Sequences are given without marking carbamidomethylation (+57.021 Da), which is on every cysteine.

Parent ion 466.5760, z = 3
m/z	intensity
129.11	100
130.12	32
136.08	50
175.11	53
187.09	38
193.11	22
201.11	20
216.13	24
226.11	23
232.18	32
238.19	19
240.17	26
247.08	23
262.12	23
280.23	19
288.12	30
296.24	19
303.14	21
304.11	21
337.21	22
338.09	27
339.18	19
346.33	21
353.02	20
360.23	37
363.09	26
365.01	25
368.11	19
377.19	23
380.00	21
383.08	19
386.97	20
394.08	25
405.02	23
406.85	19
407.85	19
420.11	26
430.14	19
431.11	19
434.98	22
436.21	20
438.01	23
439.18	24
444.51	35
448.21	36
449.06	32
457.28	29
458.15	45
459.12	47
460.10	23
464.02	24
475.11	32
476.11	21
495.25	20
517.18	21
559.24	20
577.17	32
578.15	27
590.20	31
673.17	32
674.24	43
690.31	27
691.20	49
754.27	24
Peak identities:
  175.11 y1+
  232.18 y2+
  247.08 b4++
  346.33 y6++
  360.23 y3+
  363.09 b3-NH3+
  405.02 b7++
  475.11 y4+
  590.20 y5+
  691.20 y6+
Peptide: QNHITITN[+0.9840]DKGR
Confidence: 0.99
Theoretical neutral mass: 1396.7059 Da | Error: +0.2 ppm | Matched intensity: 18%

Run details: The material is from Plasmodium berghei anka. Conditions of this sample: strain: ANKA; extract: anti-HA co-immunoprecipitation. The fragment scans are low resolution (about ±0.5 m/z).